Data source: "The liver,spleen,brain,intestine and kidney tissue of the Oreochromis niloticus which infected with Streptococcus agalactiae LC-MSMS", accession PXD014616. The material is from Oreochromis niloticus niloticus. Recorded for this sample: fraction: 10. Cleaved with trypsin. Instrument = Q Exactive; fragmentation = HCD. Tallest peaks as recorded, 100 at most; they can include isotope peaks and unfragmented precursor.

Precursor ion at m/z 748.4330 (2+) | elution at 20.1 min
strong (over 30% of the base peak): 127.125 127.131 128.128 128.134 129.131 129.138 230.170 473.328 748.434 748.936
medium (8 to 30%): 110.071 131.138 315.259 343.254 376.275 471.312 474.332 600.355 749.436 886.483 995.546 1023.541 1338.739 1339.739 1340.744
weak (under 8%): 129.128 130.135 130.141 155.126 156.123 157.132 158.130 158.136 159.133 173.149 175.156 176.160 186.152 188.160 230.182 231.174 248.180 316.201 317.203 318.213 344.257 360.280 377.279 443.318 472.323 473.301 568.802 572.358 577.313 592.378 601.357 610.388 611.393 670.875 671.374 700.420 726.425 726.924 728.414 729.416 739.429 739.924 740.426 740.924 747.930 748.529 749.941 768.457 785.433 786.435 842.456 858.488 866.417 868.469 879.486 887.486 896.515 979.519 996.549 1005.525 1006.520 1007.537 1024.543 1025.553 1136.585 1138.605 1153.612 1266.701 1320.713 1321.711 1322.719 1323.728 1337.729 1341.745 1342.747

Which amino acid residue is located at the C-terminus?
Lysine, i.e. K.

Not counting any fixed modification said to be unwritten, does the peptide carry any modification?
Yes, modified as follows: a TMT 6/10/11-plex tag on the N-terminus and a TMT 6/10/11-plex tag on K9.

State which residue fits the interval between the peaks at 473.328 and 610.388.
They sit 137.060 apart, and that matches histidine (H) (residue mass 137.059).

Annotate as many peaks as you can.
748.43 parent²⁺, 473.33 y2, 129.14 reporter ion, 129.13 reporter ion, 128.13 reporter ion, 230.17 cleaved tag, 748.94 parent²⁺ isotope, 128.13 reporter ion, 127.13 reporter ion, 127.13 reporter ion, 131.14 reporter ion, 749.44 parent²⁺ 2nd isotope, 1023.54 b7, 343.25 b1, 474.33 y2 isotope, 886.48 b6, 110.07 H immonium, 376.28 y1, 600.36 b3, 995.55 a7, 315.26 a1, 471.31 b2, 1024.54 b7 isotope, 858.49 a6, 610.39 y3, 785.43 b5, 728.41 b4, 739.92 parent-NH3²⁺, 1025.55 b7 2nd isotope, 130.14 reporter ion, 887.49 b6 isotope, 572.36 a3, 768.46 y5, 231.17 cleaved tag isotope, 996.55 a7 isotope, 740.43 parent-NH3²⁺ isotope, 879.49 y6-NH3, 739.43 parent-H2O²⁺, 130.14 reporter ion, 1005.53 b7-H2O, 700.42 a4, 868.47 b6-H2O, 592.38 y3-H2O, 1153.61 y8, 1136.59 y8-NH3, 377.28 y1 isotope, 601.36 b3 isotope, 568.80 y8-NH3²⁺, 129.13 reporter ion, 611.39 y3 isotope, 896.52 y6, 786.44 b5 isotope, 749.94 parent²⁺ 3rd isotope, 1007.54 y7-H2O, 729.42 b4 isotope, 577.31 y8²⁺, 344.26 b1 isotope, 1006.52 b7-H2O isotope, 443.32 a2, 740.92 parent-NH3²⁺ 2nd isotope

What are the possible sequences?
- [+229.1629]-LQEQGTHPK[+229.1629] | 99%

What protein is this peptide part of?
Myosin-9 (MYH9, A0A669EBV6), residues 544 to 552.

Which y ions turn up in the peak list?
y1, y2, y3, y5, y6 and y8.

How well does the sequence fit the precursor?
Theoretical m/z = 748.4353, thus error = -3.1 ppm.

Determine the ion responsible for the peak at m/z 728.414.
m/z 728.414 = b4; the first 4 residues (LQEQ), charge 1+.